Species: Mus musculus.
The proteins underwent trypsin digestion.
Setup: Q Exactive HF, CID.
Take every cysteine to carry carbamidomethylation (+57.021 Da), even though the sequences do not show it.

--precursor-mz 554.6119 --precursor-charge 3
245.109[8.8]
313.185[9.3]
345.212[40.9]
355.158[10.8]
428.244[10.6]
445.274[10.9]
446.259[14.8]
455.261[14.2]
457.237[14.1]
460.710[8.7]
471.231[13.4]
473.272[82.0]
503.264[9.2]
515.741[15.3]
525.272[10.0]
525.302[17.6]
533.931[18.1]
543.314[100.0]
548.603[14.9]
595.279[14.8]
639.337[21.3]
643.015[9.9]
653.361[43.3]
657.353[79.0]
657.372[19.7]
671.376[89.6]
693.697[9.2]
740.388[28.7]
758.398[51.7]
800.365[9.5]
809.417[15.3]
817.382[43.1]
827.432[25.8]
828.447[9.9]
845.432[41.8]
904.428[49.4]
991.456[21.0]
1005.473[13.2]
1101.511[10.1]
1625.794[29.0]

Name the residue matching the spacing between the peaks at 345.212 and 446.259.
It works out to 101.047, which fits threonine (T) (residue mass 101.048).

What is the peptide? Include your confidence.
* KLGSSPTSSCNPTPTK (99%)

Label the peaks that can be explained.
345.212 -> y3, 428.244 -> y4-H2O, 445.274 -> a5, 446.259 -> y4, 455.261 -> b5-H2O, 473.272 -> b5, 525.302 -> y5-H2O, 543.314 -> y5, 548.603 -> p-H2O^3, 595.279 -> y11^2, 639.337 -> y6-H2O, 653.361 -> b7-H2O, 657.353 -> y6, 671.376 -> b7, 740.388 -> b8-H2O, 758.398 -> b8, 800.365 -> y7-NH3, 817.382 -> y7, 827.432 -> b9-H2O, 845.432 -> b9, 904.428 -> y8, 991.456 -> y9, 1005.473 -> b10, 1101.511 -> b11-H2O

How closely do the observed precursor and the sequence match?
The error is +2.9 ppm relative to the theoretical m/z of 554.6103.

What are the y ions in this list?
y3, y4, y5, y6, y7, y8, y9 and y11.

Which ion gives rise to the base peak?
The peak at m/z 543.314 is the ion y5, which here means the last 5 residues (PTPTK), charge 1+.

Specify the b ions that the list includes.
b5, b7, b8, b9 and b10.